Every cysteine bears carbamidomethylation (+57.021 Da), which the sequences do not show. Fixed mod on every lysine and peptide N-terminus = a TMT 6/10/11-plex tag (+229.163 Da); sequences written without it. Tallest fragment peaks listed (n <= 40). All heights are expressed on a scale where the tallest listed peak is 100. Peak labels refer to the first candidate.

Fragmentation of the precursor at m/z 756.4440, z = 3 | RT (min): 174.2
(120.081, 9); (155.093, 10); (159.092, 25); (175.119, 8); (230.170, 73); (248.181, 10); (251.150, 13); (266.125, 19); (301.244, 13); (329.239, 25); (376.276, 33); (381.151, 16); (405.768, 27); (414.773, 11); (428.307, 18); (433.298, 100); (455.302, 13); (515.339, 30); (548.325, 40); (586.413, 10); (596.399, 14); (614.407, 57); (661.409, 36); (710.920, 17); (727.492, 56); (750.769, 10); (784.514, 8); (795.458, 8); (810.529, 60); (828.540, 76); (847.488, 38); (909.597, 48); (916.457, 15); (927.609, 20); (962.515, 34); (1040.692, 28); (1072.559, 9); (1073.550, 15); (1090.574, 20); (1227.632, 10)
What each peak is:
y(1) +K	376.276
y(2) +G	433.298
y(3) +N[+0.9840]	548.325
y(4) +L	661.409
y(5) +W	847.488
y(6) +D	962.515
y(7) +Q	1090.574
y(8) +H	1227.632
b(1) +V	329.239
b(2) +V	428.307
b(3) +S	515.339
b(4) +V	614.407
b(5) +L	727.492
b(6) +T	828.540
b(7) +V	927.609
b(8) +L	1040.692
b(11)++ +HQD	710.920
y(7)-H2O	1072.559
y(7)-NH3	1073.550
b(4)-H2O	596.399
b(6)-H2O	810.529
b(7)-H2O	909.597
a(1)	301.244
a(4)	586.413
prec-NH3+++	750.769
internal LH	251.150
internal HQ	266.125
internal HQD	381.151
imm(W)	159.092
intact tag	230.170
First choice: VVSVLTVLHQDWLN[+0.9840]GK
Conf.: 99%
Not ruled out: none close
Monoisotopic mass: 2266.3091 Da; Bonds covered: 15 of 15; Observed mass: 2266.310 Da; Order not shown by the fragments: none

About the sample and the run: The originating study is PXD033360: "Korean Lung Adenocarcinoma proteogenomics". Taxon: Homo sapiens. Recorded for this sample: material: lung tissue; clinical group: never-smoker lung adenocarcinoma without EGFR or ALK alteration; extract: tryptic peptides, high-pH reversed-phase fraction, global proteome; fraction: 9. The digest was prepared with trypsin. The measurements used Q Exactive as the mass spectrometer and HCD for fragmentation.